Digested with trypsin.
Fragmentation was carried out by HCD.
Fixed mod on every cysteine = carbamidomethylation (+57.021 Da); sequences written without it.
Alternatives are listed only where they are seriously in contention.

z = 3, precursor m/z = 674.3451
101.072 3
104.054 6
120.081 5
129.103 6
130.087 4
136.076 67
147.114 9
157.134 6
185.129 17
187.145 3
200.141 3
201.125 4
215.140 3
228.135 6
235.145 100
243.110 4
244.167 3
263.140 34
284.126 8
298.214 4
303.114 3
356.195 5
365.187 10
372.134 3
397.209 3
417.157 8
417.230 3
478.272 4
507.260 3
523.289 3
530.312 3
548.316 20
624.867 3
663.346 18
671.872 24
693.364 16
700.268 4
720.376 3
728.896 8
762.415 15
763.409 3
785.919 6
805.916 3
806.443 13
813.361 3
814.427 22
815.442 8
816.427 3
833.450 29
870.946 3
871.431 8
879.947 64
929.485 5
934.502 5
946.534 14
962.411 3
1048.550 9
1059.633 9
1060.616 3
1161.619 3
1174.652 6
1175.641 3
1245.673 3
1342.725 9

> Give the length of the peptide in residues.
19 residues long.

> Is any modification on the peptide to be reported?
None to report.

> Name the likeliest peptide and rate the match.
YVMGNNPADLLAVDSRTGK [high, 99%]

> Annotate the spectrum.
imm(M): 104.05
y1-H2O: 129.10
y1-NH3: 130.09
imm(Y): 136.08
y1: 147.11
internal LA-CO: 157.13
internal LA: 185.13
a2: 235.15
b2: 263.14
internal PAD: 284.13
internal LLA: 298.21
internal MGN: 303.11
internal PADL: 397.21
internal MGNN: 417.16
y8^2+: 417.23
y10^2+: 530.31
y5: 548.32
y6: 663.35
y13^2+: 671.87
y14-NH3^2+: 720.38
y14^2+: 728.90
y7: 762.42
y15^2+: 785.92
y16-NH3^2+: 805.92
y16^2+: 814.43
y8-H2O: 815.44
y8-NH3: 816.43
y8: 833.45
y17-H2O^2+: 870.95
y17-NH3^2+: 871.43
y17^2+: 879.95
y18^2+: 929.49
y9: 946.53
b9: 962.41
y10: 1059.63
y11: 1174.65
y12: 1245.67
y13: 1342.73

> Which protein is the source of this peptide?
Desmoglein-1 (DSG1, Q02413), residues 423 to 441.